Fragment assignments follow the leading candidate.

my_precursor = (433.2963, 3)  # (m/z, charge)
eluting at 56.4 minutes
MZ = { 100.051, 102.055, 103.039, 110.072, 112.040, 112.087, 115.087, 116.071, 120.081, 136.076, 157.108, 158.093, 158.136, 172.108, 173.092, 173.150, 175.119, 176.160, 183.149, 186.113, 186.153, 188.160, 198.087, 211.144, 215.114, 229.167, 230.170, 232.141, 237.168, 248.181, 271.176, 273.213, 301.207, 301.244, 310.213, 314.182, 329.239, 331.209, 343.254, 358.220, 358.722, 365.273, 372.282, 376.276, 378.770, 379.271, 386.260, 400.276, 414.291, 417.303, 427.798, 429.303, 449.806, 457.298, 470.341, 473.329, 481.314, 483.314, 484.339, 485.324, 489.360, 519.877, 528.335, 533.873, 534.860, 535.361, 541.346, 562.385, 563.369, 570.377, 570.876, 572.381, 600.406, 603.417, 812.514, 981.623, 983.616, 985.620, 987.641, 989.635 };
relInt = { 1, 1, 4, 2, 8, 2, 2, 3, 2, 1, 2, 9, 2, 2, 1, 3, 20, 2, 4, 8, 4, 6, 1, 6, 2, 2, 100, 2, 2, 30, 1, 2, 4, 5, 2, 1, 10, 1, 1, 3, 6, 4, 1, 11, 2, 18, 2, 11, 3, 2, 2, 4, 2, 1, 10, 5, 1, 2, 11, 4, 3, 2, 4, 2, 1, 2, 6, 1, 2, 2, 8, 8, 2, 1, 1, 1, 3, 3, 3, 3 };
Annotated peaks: 175.119 y1 +R, 232.141 y2 +G, 331.209 y3 +V, 541.346 y5 +PL, 271.176 y5++, 449.806 y6++ +K(tmt), 485.324 y7++ +A, 329.239 b1 +(tmt)-V, 400.276 b2 +A, 379.271 b3++ +K(tmt), 427.798 b4++ +P, 484.339 b5++ +L, 533.873 b6++ +V, 562.385 b7++ +G, 157.108 y1-H2O, 158.093 y1-NH3, 215.114 y2-NH3, 314.182 y3-NH3, 301.244 a1, 372.282 a2, 310.213 int. PLV, 112.087 imm(R-NH3), 230.170 intact tag
Best candidate: (tmt)-VAK(tmt)PLVGR
Confidence: firm
Close rivals: nothing close
Elemental formula: C54[13C]8H110N14[15N]2O13
Calculated monoisotopic mass: 1296.8647 Da
Error: +1.8 ppm
Cleavages seen: 7 of 7
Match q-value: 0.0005
Observed mass: 1296.867 Da
Residues the ladder does not order: none

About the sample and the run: Organism: Emiliania huxleyi. Peptides were generated by digestion with trypsin. The peptide ions were fragmented by HCD; the mass spectrometer was Q Exactive HF.